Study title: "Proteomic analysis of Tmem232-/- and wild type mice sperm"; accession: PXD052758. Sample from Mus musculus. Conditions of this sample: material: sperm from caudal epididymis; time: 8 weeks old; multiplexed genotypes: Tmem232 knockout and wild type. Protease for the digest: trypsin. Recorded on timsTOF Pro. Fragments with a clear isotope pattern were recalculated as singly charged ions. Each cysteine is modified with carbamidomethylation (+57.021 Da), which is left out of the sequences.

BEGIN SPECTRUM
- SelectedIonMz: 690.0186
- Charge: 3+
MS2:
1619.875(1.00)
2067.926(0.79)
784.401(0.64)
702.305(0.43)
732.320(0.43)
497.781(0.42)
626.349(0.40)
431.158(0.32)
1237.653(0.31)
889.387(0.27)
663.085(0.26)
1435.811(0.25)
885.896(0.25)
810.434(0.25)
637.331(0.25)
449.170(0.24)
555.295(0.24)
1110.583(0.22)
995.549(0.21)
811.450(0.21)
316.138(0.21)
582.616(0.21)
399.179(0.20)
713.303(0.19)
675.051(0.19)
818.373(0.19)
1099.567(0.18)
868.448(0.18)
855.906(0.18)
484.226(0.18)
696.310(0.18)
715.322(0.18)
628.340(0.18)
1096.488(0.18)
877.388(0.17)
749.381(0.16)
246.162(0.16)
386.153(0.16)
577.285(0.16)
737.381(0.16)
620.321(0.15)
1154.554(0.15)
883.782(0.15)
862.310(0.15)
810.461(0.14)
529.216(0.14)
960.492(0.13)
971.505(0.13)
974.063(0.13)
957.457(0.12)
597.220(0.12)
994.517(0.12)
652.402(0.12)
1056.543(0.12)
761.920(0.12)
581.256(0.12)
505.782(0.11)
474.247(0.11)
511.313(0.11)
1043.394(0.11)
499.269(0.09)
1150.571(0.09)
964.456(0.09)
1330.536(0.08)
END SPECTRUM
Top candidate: EGFDPSVVKDPLFYLDAR (prob. 0.99)
Modified residues: none
Formula: C96H142N22O29
Precursor error: +1.3 ppm
Cleavages seen: 9 of 17
Source protein: Long-chain fatty acid transport protein 4 (Slc27a4, Q91VE0)
Residues: 604-621
Order not shown by the fragments: E1-D4, P11-L12, Y14-R18
Peak assignments:
637.33	y5
784.40	y6
994.52	y8
497.78	y8++
555.30	y9++
1237.65	y10
1435.81	y12
761.92	y13++
1619.88	y14
810.43	y14++
449.17	b4
732.32	b7
431.16	b4-H2O
1154.55	b11-NH3
577.29	b11-H2O++
626.35	internal PSVVKD